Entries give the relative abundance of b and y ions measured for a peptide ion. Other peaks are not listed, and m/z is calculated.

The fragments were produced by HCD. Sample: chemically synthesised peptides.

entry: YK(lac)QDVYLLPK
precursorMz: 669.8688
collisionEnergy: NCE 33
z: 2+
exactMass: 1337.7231
mzs: [147.113, 244.166, 357.250, 364.187, 470.334, 492.245, 588.337, 607.272, 633.397, 706.341, 732.465, 847.492, 869.404, 975.551, 982.488, 1175.667]
intensities: [166, 1000, 221, 386, 71, 107, 40, 76, 111, 90, 71, 212, 49, 371, 32, 55]
assignment: ["y1", "y2", "y3", "b2", "y4", "b3", "y9^2", "b4", "y5", "b5", "y6", "y7", "b6", "y8", "b7", "y9"]

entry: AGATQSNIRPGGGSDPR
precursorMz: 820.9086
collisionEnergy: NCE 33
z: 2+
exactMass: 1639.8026
mzs: [175.119, 272.172, 742.348, 743.368, 899.469, 1053.544, 1369.646]
intensities: [57, 1000, 9, 9, 15, 6, 797]
assignment: ["y1", "y2", "y8", "b8", "b9", "b11", "b15"]

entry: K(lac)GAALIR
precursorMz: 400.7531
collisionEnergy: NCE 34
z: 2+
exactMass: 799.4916
mzs: [175.119, 258.145, 288.203, 329.182, 400.219, 401.287, 472.324, 600.383]
intensities: [1000, 56, 77, 87, 279, 265, 72, 71]
assignment: ["y1", "b2", "y2", "b3", "b4", "y3", "y4", "y6"]

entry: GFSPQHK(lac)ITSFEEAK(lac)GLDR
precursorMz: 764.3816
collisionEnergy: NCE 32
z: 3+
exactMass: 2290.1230
mzs: [175.119, 205.097, 290.146, 292.129, 330.687, 403.230, 430.727, 460.251, 568.783, 612.299, 654.299, 660.367, 719.365, 731.405, 819.423, 854.416, 860.447, 887.952, 944.957, 967.500, 989.490, 1001.499, 1068.547, 1136.558, 1155.579, 1324.638]
intensities: [1000, 465, 110, 108, 86, 57, 39, 600, 28, 100, 22, 395, 35, 312, 29, 114, 277, 54, 15, 225, 207, 51, 215, 164, 23, 60]
assignment: ["y1", "b2", "y2", "b3", "y5^2", "y3", "y7^2", "y4", "y9^2", "y10^2", "b6", "y5", "y12^2", "y6", "y13^2", "b7", "y7", "y14^2", "b16^2", "b8", "y8", "b17^2", "b9", "y9", "b10", "y11"]

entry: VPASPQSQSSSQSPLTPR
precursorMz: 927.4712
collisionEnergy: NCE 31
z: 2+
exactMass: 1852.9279
mzs: [175.119, 197.128, 268.166, 272.172, 355.198, 373.219, 452.250, 583.356, 667.341, 670.388, 750.376, 795.400, 798.447, 877.937, 885.479, 972.511, 1056.496, 1059.543, 1184.554, 1187.601, 1271.586, 1274.634, 1402.692, 1499.745, 1586.777, 1657.814]
intensities: [81, 69, 24, 1000, 382, 58, 10, 165, 118, 105, 93, 31, 9, 198, 40, 13, 24, 75, 41, 87, 15, 171, 16, 173, 69, 48]
assignment: ["y1", "b2", "b3", "y2", "b4", "y3", "b5", "y5", "b7", "y6", "y14^2", "b8", "y7", "y17^2", "y8", "y9", "b11", "y10", "b12", "y11", "b13", "y12", "y13", "y14", "y15", "y16"]

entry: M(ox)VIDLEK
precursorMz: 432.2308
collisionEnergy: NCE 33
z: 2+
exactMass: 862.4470
mzs: [147.113, 247.111, 276.155, 309.179, 360.195, 389.239, 475.222, 504.266, 617.350, 716.419]
intensities: [1000, 200, 424, 32, 80, 573, 80, 590, 760, 167]
assignment: ["y1", "b2", "y2", "y5^2", "b3", "y3", "b4", "y4", "y5", "y6"]

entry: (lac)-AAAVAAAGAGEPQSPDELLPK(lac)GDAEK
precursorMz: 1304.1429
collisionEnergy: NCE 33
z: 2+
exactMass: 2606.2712
mzs: [286.140, 385.208, 527.282, 655.341, 1224.585, 1286.647, 1678.792, 1824.886, 1881.908]
intensities: [186, 142, 165, 313, 467, 145, 116, 144, 1000]
assignment: ["b3", "b4", "b6", "b8", "b14", "y11", "b18", "y16", "y17"]

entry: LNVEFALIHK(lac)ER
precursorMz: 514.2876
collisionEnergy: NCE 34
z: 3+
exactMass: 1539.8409
mzs: [175.119, 228.134, 304.162, 321.172, 327.203, 377.714, 434.256, 469.775, 504.278, 543.309, 607.830, 641.337, 657.364, 754.421, 867.505, 938.542, 1085.610, 1214.653]
intensities: [423, 552, 97, 252, 53, 144, 160, 193, 305, 316, 154, 1000, 73, 607, 418, 354, 249, 190]
assignment: ["y1", "b2", "y2", "y4^2", "b3", "y5^2", "y6^2", "y7^2", "y3", "y8^2", "y9^2", "y4", "y10^2", "y5", "y6", "y7", "y8", "y9"]

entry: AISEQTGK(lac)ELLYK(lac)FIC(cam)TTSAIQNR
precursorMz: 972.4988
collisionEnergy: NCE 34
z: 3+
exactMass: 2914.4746
mzs: [175.119, 185.128, 272.160, 289.162, 417.220, 529.262, 530.305, 565.290, 601.342, 630.309, 688.374, 789.421, 803.422, 887.447, 890.469, 1016.490, 1129.573, 1158.077, 1194.117, 1242.658, 1366.184, 1405.721, 1605.837]
intensities: [319, 189, 81, 263, 712, 78, 557, 62, 500, 75, 832, 858, 45, 153, 1000, 426, 440, 440, 73, 383, 68, 313, 131]
assignment: ["y1", "b2", "b3", "y2", "y3", "b5", "y4", "b10^2", "y5", "b6", "y6", "y7", "b13^2", "b8", "y8", "b9", "b10", "b19^2", "y19^2", "b11", "y22^2", "b12", "b13"]